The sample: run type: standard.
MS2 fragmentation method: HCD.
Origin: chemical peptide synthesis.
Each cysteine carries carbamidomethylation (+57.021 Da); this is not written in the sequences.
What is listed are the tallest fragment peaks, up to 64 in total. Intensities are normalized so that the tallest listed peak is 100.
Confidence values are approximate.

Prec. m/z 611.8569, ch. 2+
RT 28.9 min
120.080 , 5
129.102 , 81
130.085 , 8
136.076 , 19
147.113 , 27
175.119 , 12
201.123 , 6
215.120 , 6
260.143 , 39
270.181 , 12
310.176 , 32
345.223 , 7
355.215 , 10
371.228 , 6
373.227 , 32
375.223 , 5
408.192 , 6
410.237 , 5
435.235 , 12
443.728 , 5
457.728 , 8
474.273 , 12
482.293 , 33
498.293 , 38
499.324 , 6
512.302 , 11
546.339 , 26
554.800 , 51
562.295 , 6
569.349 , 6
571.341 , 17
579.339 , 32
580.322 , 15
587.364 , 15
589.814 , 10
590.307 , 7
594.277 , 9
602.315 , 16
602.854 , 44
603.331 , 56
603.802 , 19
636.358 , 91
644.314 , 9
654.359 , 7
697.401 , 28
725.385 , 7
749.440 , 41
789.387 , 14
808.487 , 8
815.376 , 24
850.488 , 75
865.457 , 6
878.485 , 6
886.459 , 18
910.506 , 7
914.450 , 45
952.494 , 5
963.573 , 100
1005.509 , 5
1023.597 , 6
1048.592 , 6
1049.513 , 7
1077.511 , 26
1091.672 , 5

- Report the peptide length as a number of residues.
  11 residues.

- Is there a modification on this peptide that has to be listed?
  No modifications to list.

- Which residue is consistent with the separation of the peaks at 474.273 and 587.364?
  Subtraction gives 113.091, which matches the residue mass of leucine or isoleucine (L/I) (113.084).

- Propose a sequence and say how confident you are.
  MKLTLGPHGIR
Estimated confidence: 99%

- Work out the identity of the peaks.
  y1 (175.119), b2 (260.143), y3 (345.223), b3-H2O (355.215), b3 (373.227), y7²⁺ (375.223), b4 (474.273), y4 (482.293), y10²⁺ (546.339), b5-H2O (569.349), y5 (579.339), b5 (587.364), p-H2O²⁺ (602.854), y6 (636.358), y7 (749.440), y8 (850.488), b8 (878.485), y9 (963.573), b10 (1048.592), y10 (1091.672)

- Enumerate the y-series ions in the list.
  y1, y3, y4, y5, y6, y7, y8, y9 and y10.

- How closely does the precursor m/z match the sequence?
  The calculated m/z equals 611.8581; accordingly, the error equals -1.9 ppm.